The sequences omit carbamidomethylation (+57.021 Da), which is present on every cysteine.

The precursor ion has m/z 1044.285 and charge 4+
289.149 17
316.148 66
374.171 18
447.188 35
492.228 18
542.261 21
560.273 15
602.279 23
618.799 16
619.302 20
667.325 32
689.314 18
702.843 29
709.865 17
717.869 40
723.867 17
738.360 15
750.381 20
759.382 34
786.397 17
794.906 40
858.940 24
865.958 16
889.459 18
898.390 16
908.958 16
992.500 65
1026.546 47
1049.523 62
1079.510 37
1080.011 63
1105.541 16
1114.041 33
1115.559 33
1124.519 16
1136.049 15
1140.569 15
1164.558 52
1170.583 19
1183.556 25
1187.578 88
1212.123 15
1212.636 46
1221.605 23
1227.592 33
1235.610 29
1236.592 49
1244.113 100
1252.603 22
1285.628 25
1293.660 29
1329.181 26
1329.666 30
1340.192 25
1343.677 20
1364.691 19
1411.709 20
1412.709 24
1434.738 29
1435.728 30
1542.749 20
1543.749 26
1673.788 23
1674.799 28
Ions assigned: 618.799 (b12++); 619.302 (b12++ isotope); 667.325 (b13++); 723.867 (b14++); 750.381 (b15-H2O++); 759.382 (b15++); 786.397 (b16-NH3++); 794.906 (b16++); 992.500 (y17++); 1049.523 (y18++); 1114.041 (y19++); 1187.578 (y20++); 1235.610 (y21-NH3++); 1236.592 (b12); 1244.113 (y21++); 1293.660 (y22++); 1329.181 (y23++); 1364.691 (y24++); 1412.709 (y25-NH3++)
Sequence: IGNSLQDHGVTNPLAAVIFENPAVNSFTFTLQNRFEGR (90%)
PTMs: none | Calculated mass: 4173.1032 Da | Share of listed intensity explained: 38% | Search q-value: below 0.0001 | Protein: F-lectin (A0A190KRF1) | Organism: Sparus aurata | Stretches of unproven order: I1-N12, P22-R38

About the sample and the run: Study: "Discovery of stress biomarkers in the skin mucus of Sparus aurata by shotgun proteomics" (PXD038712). The sample was sourced from Sparus aurata. Sample conditions: material: skin mucus; treatment: hypoxia. Cleavage enzyme: trypsin. Recorded on Q Exactive.